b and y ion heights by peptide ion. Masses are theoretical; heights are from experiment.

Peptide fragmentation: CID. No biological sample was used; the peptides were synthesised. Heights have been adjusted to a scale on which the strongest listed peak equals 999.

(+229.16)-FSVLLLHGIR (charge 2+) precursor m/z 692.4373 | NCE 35
288.203 20 y2
298.187 50 y5^2+
345.224 120 y3
354.729 10 y6^2+
377.239 410 b1
460.806 60 y8^2+
464.271 280 b2
482.283 270 y4
504.322 30 y9^2+
520.329 210 b7^2+
548.839 999 b8^2+
563.339 360 b3
595.367 240 y5
605.381 420 b9^2+
676.423 839 b4
708.452 330 y6
789.507 849 b5
821.536 569 y7
902.591 829 b6
920.604 370 y8
1007.636 879 y9
1039.650 80 b7
1096.672 90 b8
1209.756 210 b9

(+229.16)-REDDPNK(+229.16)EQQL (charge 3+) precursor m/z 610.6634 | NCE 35
193.639 20 b1^2+
258.161 30 b2^2+
315.674 360 b3^2+
373.188 999 b4^2+
386.271 10 b1
478.735 40 b6^2+
515.314 20 b2
517.262 20 y4
543.311 80 y7^2+
630.341 10 b3
657.364 20 b7^2+
721.886 50 b8^2+
722.859 40 y10^2+
745.368 70 b4
785.915 50 b9^2+
1085.615 360 y7
1200.642 40 y8

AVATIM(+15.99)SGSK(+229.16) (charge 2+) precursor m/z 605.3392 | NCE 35
242.150 30 b3
343.198 100 b4
376.276 619 y1
377.702 260 y5^2+
434.244 220 y6^2+
456.282 150 b5
463.308 290 y2
484.768 350 y7^2+
520.329 999 y3
569.821 250 y9^2+
690.349 200 b7
747.371 90 b8
754.397 819 y5
834.403 170 b9
867.481 190 y6
968.528 50 y7
1039.566 40 y8

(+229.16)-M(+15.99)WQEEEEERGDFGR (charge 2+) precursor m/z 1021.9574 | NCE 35
379.209 999 y3
707.358 166 y6
836.401 166 y7
1207.514 166 b7
1664.706 833 b11

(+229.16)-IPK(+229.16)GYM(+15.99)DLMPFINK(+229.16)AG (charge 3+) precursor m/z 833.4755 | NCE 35
343.254 185 b1
488.295 111 y7^2+
504.334 37 y3
509.328 37 b5^2+
618.377 148 y4
640.360 666 b7^2+
696.902 518 b8^2+
731.461 222 y5
762.422 851 b9^2+
878.530 74 y6
884.483 74 b11^2+
941.025 37 b12^2+
975.582 999 y7
1078.586 518 y15^2+
1106.623 148 y8
1219.707 259 y9
1523.837 37 b9